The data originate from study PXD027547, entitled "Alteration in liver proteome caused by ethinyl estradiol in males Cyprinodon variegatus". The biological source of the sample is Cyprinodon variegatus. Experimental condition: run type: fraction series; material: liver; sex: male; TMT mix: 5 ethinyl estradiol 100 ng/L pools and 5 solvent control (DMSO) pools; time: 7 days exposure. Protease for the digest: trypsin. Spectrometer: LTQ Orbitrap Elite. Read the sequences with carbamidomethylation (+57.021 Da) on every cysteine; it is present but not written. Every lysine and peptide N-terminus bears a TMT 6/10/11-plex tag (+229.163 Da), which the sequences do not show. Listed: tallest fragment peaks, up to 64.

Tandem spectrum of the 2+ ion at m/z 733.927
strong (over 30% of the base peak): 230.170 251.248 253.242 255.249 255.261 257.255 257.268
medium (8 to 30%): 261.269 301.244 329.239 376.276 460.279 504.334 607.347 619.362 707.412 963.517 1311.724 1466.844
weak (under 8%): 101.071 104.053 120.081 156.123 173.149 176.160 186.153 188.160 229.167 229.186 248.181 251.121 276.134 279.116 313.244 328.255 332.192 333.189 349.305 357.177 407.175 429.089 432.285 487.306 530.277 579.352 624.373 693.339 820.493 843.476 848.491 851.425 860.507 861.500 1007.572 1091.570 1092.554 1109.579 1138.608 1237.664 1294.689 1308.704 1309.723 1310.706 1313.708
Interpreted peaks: 230.17 = tag ion; 329.24 = b_1; 301.24 = a_1; 460.28 = b_2; 504.33 = y_2; 607.35 = b_3; 1466.84 = prec; 376.28 = y_1; 619.36 = y_3; 963.52 = b_6; 579.35 = a_3; 487.31 = y_2-NH3; 432.29 = a_2; 1138.61 = y_7; 848.49 = b_5; 1007.57 = y_6; 407.18 = int. MFQ; 860.51 = y_5; 120.08 = imm F; 101.07 = imm Q; 820.49 = a_5; 843.48 = y_5-NH3; 1091.57 = b_7; 357.18 = int. QID; 104.05 = imm M
Proposed peptides: {"VMFQIDQK": "near certain"}
Mods: only the fixed ones | Chemical formula: C61[13C]8H113N13[15N]2O17S | Calculated monoisotopic mass: 1465.8369 Da | Cleavages seen: 6 of 7 | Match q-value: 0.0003 | Protein: Mammalian ependymin-related protein 1 (A0A3Q2CS84) | Residues whose order the peaks leave open: Q4-I5